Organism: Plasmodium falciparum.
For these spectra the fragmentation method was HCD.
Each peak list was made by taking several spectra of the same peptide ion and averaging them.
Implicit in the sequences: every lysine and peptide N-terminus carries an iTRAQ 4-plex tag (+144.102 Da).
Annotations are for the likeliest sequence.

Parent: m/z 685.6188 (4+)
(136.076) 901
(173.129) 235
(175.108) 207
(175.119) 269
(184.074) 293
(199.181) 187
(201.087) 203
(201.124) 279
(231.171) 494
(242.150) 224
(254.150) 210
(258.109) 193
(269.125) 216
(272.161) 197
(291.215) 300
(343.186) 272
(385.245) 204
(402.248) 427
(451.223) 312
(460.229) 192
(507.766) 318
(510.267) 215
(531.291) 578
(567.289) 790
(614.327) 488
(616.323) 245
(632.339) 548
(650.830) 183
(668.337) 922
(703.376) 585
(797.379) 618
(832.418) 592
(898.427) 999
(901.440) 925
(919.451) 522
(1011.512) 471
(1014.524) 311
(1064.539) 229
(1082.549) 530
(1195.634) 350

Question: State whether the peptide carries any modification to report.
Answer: No, none.

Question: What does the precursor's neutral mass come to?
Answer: Computed: 2738.446 Da. Method: (m/z − 1.00728) × 4.

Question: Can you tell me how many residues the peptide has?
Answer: Number of residues: 25.

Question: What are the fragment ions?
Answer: 175.119 = y1; 510.267 = y4; 567.289 = y5; 668.337 = y6; 797.379 = y7; 898.427 = y8; 1011.512 = y9; 1082.549 = y10; 1195.634 = y11; 402.248 = b3; 531.291 = b4; 632.339 = b5; 703.376 = b6; 832.418 = b7; 919.451 = b8; 1064.539 = y10-H2O; 614.327 = b5-H2O; 901.440 = b8-H2O; 1014.524 = b9-H2O; 173.129 = int. SI-CO; 201.087 = int. AE; 201.124 = int. SI; 242.150 = int. IQ; 254.150 = int. ASL-H2O; 272.161 = int. ASL; 385.245 = int. ASLI; 136.076 = Y immonium

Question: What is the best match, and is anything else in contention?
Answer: SAVETAESIQASLIIALTETGYTAR (prob. 99%)

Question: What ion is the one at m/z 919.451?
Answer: For m/z 919.451, the assignment is b8: the first 8 residues (SAVETAES), charge 1+.

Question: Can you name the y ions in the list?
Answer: y1, y4, y5, y6, y7, y8, y9, y10 and y11.

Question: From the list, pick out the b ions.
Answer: b3, b4, b5, b6, b7 and b8.